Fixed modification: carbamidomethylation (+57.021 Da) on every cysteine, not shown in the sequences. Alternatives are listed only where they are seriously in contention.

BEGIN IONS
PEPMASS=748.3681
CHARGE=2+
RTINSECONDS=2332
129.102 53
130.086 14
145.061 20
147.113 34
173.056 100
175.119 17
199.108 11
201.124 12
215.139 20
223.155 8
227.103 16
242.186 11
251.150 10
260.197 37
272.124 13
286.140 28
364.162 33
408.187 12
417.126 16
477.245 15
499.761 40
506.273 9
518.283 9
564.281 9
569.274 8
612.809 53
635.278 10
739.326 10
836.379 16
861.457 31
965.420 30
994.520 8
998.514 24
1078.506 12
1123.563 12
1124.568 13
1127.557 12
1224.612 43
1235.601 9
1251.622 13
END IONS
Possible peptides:
1. (carb)-EVPEHITEEELK - 0.99
Modified residues: carbamylation on the N-terminus; Calculated mass: 1494.7202 Da; Matched intensity: 74%; Cleavages seen: 8 of 11; Protein: tRNA methyltransferase 10 homolog C (TRMT10C, Q7L0Y3); Residues: 107-118; Taxon: Homo sapiens; Order taken from the database: I6-E8
Fragment matches: b1 at 173.056, y1-H2O at 129.102, y10(2+) at 612.809, y10 at 1224.612, y8(2+) at 499.761, y2 at 260.197, y1 at 147.113, int. PEH at 364.162, y7 at 861.457, y8 at 998.514, a1 at 145.061, int. IT at 215.139, int. PE at 227.103, int. PEHI at 477.245, y1-NH3 at 130.086, b2 at 272.124, y9 at 1127.557, int. PE-CO at 199.108, y2-H2O at 242.186, int. HI at 251.150, b5 at 635.278, y4 at 518.283, y9(2+) at 564.281, int. HI-CO at 223.155

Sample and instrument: The sample under study is from Homo sapiens. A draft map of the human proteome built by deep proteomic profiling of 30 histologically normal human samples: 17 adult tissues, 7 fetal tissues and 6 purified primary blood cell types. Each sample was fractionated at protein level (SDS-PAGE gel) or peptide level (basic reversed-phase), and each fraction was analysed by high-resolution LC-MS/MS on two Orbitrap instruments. Conditions of this sample: clinical group: histologically normal; time: adult; material: monocytes; extract: basic reversed-phase peptide fractionation; method: basic reversed-phase fractionation, LTQ Orbitrap Elite; fraction: 07. Digestion enzyme: trypsin. Fragmentation by HCD.